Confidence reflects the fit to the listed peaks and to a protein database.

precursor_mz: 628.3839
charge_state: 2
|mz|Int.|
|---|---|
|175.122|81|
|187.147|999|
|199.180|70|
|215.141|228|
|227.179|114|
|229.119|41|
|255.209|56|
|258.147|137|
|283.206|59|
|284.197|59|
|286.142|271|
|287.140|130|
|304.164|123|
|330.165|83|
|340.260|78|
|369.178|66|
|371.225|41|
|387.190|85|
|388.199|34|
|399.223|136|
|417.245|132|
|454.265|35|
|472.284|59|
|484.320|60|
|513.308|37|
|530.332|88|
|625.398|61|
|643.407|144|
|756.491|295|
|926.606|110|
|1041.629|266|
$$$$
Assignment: TIDGILLLIER
P(correct): 0.99
Next best: nothing close
Modifications: none
Error: -1.2 ppm
Bonds covered: 9 of 10
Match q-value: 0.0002
Neutral mass: 1254.753 Da
Order taken from the database: T1-I2
Interpreted peaks: 175.122 (y1), 304.164 (y2), 417.245 (y3), 530.332 (y4), 643.407 (y5), 756.491 (y6), 926.606 (y8), 1041.629 (y9), 215.141 (b2), 330.165 (b3), 387.190 (b4), 287.140 (y2-NH3), 513.308 (y4-NH3), 625.398 (y5-H2O), 369.178 (b4-H2O), 187.147 (a2), 229.119 (internal-ID), 284.197 (internal-GIL), 286.142 (internal-IDG), 340.260 (internal-ILL), 399.223 (internal-IDGI)

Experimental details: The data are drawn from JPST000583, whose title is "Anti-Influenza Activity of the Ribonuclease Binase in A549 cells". Organism of origin: Homo sapiens. Shotgun proteomics, LC-MS/MS on a maXis instrument. The sample: strain: A549 cell line; material: cells. Digestion enzyme: trypsin. Instrument of acquisition: maXis.